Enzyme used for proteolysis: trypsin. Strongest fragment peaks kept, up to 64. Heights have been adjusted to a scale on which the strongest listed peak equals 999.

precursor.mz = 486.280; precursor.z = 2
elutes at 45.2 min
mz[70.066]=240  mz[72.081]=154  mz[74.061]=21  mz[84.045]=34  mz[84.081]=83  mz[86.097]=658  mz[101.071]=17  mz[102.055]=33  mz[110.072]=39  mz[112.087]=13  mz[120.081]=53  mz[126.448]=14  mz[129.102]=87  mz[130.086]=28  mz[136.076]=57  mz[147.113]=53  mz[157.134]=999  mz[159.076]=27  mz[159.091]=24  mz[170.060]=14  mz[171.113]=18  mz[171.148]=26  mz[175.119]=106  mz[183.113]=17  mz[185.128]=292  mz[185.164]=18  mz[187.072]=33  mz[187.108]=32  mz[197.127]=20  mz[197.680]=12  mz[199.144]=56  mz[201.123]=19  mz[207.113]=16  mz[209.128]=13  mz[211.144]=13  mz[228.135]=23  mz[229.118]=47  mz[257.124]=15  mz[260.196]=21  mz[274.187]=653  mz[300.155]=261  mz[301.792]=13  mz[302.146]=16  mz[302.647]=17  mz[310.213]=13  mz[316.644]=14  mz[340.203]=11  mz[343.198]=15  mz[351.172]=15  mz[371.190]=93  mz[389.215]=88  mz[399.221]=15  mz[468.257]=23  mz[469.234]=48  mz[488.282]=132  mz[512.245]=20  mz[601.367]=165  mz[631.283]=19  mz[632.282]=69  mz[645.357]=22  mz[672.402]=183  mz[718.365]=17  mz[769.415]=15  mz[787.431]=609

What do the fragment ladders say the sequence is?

Given a precursor m/z of 486.280 and a charge of 2+, the neutral mass equals 970.545 Da.

For the y series, read from the C-terminus and start from water plus a proton (19.018):
y1 175.119: +156.101 = R
y2 274.187: +99.068 = V
y3 389.215: +115.028 = D
y4 488.282: +99.067 = V
y5 601.367: +113.085 = L/I
y6 672.402: +71.035 = A
y7 787.431: +115.029 = D
What remains between the final y ion and the whole peptide (MH+)? 184.12 = tentatively A + L/I, order unknown

Reading the b ions from the N-terminus, with a proton (1.007) as the start:
b2 185.128: +184.121 = tentatively A + L/I, order unknown
b3 300.155: +115.027 = D
b4 371.190: +71.035 = A

These steps get as far as <184.121>DALVDVR, leaving the gaps open. L = Leu or Ile.

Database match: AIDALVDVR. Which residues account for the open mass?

Gap 184.121 -> AI (184.121)
Total: 970.545 Da calculated, 970.545 Da from the precursor.

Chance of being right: 99%
Interpreted peaks: y1 at 175.119 | y2 at 274.187 | y3 at 389.215 | y4 at 488.282 | y5 at 601.367 | y6 at 672.402 | y7 at 787.431 | b2 at 185.128 | b3 at 300.155 | b4 at 371.190 | y7-18 at 769.415 | a2 at 157.134 | a4 at 343.198 | internal DA-28 at 159.076 | internal DA at 187.072 | internal ID-28 at 201.123 | internal ID at 229.118 | internal DALV at 399.221 | immonium V at 72.081 | immonium L/I at 86.097 | immonium R-17 at 112.087